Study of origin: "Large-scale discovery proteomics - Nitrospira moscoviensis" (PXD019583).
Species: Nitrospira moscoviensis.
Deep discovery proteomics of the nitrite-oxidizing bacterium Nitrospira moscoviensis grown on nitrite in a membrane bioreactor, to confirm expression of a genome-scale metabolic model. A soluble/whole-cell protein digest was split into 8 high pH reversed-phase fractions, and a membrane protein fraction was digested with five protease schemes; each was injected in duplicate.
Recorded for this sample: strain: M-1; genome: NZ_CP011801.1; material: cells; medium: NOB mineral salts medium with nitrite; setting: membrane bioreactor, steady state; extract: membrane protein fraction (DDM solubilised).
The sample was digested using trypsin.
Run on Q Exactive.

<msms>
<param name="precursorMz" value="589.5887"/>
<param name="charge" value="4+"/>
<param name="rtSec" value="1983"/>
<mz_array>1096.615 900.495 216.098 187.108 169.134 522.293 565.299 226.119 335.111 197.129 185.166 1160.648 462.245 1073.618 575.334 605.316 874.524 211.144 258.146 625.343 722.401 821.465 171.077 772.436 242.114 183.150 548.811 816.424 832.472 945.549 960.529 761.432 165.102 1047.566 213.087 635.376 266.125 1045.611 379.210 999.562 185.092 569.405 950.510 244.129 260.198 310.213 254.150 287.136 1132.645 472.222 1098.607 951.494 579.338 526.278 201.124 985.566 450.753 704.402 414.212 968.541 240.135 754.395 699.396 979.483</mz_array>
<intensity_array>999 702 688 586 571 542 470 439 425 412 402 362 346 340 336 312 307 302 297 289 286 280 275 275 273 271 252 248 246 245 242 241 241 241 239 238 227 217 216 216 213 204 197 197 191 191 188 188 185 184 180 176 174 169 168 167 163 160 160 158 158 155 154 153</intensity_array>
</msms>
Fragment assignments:
mz,ion
1096.615,y10
900.495,y8
216.098,internal SGA
187.108,b2
522.293,y4
565.299,b12-NH3 2+
226.119,b3-H2O
462.245,internal PVGAH
575.334,internal PVGAHI
258.146,y2-H2O
772.436,y6
548.811,y10 2+
635.376,y5
266.125,internal GAH
379.210,internal GAHI
999.562,y9
244.129,b3
310.213,internal LPV
254.150,internal PVG
287.136,internal SGAA
985.566,y18 2+
450.753,y8 2+
Likeliest peptide: VSGAAGTVARYLLPVGAHIFVEK
ID confidence: fairly high, 90%
Modifications: none
Formula: C109H175N29O29
Error: +6.2 ppm
Explained intensity: 43%
Bond coverage: 9 of 22
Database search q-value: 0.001
Source protein: DNA-directed RNA polymerase subunit beta' (rpoC, A0A0K2G9J9)
Precursor neutral mass: 2354.326 Da
Order taken from the database: V1-S2, G6-L13, G16-A17, F20-K23